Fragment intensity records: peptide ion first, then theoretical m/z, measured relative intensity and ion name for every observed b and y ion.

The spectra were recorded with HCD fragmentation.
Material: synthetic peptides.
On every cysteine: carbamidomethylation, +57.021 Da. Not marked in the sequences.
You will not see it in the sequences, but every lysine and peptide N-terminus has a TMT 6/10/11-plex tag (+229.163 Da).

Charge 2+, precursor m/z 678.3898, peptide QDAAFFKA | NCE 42
358.229 : 0.29 <b(1)>
447.313 : 0.28 <y(2)>
473.256 : 1.00 <b(2)>
544.293 : 0.55 <b(3)>
594.381 : 0.30 <y(3)>
615.330 : 0.71 <b(4)>
633.866 : 0.02 <b(7)^2>
741.450 : 0.22 <y(4)>
762.398 : 0.43 <b(5)>
812.487 : 0.15 <y(5)>
883.524 : 0.16 <y(6)>
909.467 : 0.18 <b(6)>
998.551 : 0.09 <y(7)>

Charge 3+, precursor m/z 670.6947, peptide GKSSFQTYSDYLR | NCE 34
175.119 : 0.34 <y(1)>
287.192 : 0.03 <b(1)>
288.203 : 0.02 <y(2)>
322.728 : 0.04 <b(2)^2>
366.244 : 0.05 <b(3)^2>
409.760 : 0.11 <b(4)^2>
451.266 : 0.58 <y(3)>
483.295 : 0.13 <b(5)^2>
547.324 : 0.27 <b(6)^2>
566.293 : 0.02 <y(4)>
597.848 : 0.27 <b(7)^2>
653.325 : 0.06 <y(5)>
679.379 : 0.10 <b(8)^2>
722.895 : 0.05 <b(9)^2>
780.409 : 1.00 <b(10)^2>
816.389 : 0.06 <y(6)>
861.941 : 0.14 <b(11)^2>
862.446 : 0.15 <y(12)^2>
917.436 : 0.10 <y(7)>
918.483 : 0.15 <b(12)^2>
1045.495 : 0.05 <y(8)>
1366.627 : 0.02 <y(11)>

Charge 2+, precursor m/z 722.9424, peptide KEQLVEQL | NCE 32
132.102 : 0.03 <y(1)>
260.160 : 0.09 <y(2)>
389.203 : 0.02 <y(3)>
479.310 : 1.00 <b(4)^2>
528.845 : 0.85 <b(5)^2>
587.428 : 0.06 <b(1)>
593.366 : 1.00 <b(6)^2>
657.395 : 0.55 <b(7)^2>
716.471 : 0.06 <b(2)>
844.529 : 0.09 <b(3)>
957.613 : 0.12 <b(4)>
1056.682 : 0.10 <b(5)>
1185.724 : 0.08 <b(6)>

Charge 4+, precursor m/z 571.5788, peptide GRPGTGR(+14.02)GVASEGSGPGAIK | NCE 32
245.184 : 0.05 <y(2)^2>
357.739 : 0.65 <y(5)^2>
376.276 : 0.84 <y(1)>
386.250 : 0.10 <y(6)^2>
456.923 : 0.09 <b(12)^3>
475.930 : 0.03 <b(13)^3>
489.360 : 0.56 <y(2)>
504.941 : 0.13 <b(14)^3>
523.948 : 0.49 <b(15)^3>
556.299 : 0.18 <b(16)^3>
560.397 : 0.30 <y(3)>
566.314 : 0.08 <y(10)^2>
575.306 : 0.77 <b(17)^3>
598.985 : 0.66 <b(18)^3>
617.418 : 0.45 <y(4)>
636.680 : 0.18 <b(19)^3>
684.881 : 0.04 <b(12)^2>
713.392 : 0.09 <b(13)^2>
714.471 : 0.14 <y(5)>
756.908 : 0.22 <b(14)^2>
785.418 : 1.00 <b(15)^2>
862.456 : 0.17 <b(17)^2>
897.974 : 0.22 <b(18)^2>

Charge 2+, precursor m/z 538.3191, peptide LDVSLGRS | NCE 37
106.050 : 0.10 <y(1)>
319.172 : 0.05 <y(3)>
343.254 : 0.19 <b(1)>
432.257 : 0.07 <y(4)>
458.281 : 0.93 <b(2)>
485.798 : 0.30 <b(7)^2>
519.289 : 0.13 <y(5)>
557.350 : 0.36 <b(3)>
618.357 : 1.00 <y(6)>
644.382 : 0.97 <b(4)>
733.384 : 0.48 <y(7)>
757.466 : 0.40 <b(5)>
814.487 : 0.43 <b(6)>

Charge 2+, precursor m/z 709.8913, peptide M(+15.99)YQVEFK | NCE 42
376.276 : 0.80 <y(1)>
377.206 : 0.26 <b(1)>
523.344 : 1.00 <y(2)>
540.269 : 0.04 <b(2)>
652.387 : 0.67 <y(3)>
668.328 : 0.07 <b(3)>
751.455 : 0.41 <y(4)>
767.396 : 0.03 <b(4)>
879.514 : 0.14 <y(5)>
896.439 : 0.03 <b(5)>
1042.577 : 0.20 <y(6)>

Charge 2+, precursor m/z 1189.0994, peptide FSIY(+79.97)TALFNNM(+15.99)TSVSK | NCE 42
376.276 : 0.59 <y(1)>
377.239 : 0.85 <b(1)>
463.308 : 0.81 <y(2)>
464.271 : 1.00 <b(2)>
562.376 : 0.27 <y(3)>
577.355 : 0.56 <b(3)>
649.408 : 0.63 <y(4)>
750.456 : 0.19 <y(5)>
820.384 : 0.33 <b(4)>
921.432 : 0.24 <b(5)>
992.469 : 0.37 <b(6)>
1105.553 : 0.21 <b(7)>
1252.622 : 0.06 <b(8)>
1366.665 : 0.04 <b(9)>

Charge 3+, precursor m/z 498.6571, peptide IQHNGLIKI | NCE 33
132.102 : 0.05 <y(1)>
304.690 : 0.29 <b(3)^2>
343.254 : 0.05 <b(1)>
361.711 : 0.51 <b(4)^2>
390.222 : 1.00 <b(5)^2>
446.764 : 0.27 <b(6)^2>
471.313 : 0.37 <b(2)>
489.360 : 0.66 <y(2)>
503.306 : 0.05 <b(7)^2>
602.444 : 0.61 <y(3)>
608.372 : 0.20 <b(3)>
715.528 : 0.12 <y(4)>
772.549 : 0.24 <y(5)>
886.592 : 0.10 <y(6)>

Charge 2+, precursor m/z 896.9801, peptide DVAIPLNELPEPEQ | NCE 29
147.076 : 0.09 <y(1)>
276.119 : 0.04 <y(2)>
345.197 : 0.02 <b(1)>
373.172 : 1.00 <y(3)>
444.266 : 0.04 <b(2)>
502.214 : 0.01 <y(4)>
515.303 : 0.19 <b(3)>
599.267 : 0.48 <y(5)>
628.387 : 0.78 <b(4)>
712.351 : 0.05 <y(6)>
725.440 : 0.02 <b(5)>
838.524 : 0.06 <b(6)>
952.567 : 0.04 <b(7)>
1081.609 : 0.20 <b(8)>
1165.573 : 0.03 <y(10)>
1194.693 : 0.35 <b(9)>
1420.788 : 0.14 <b(11)>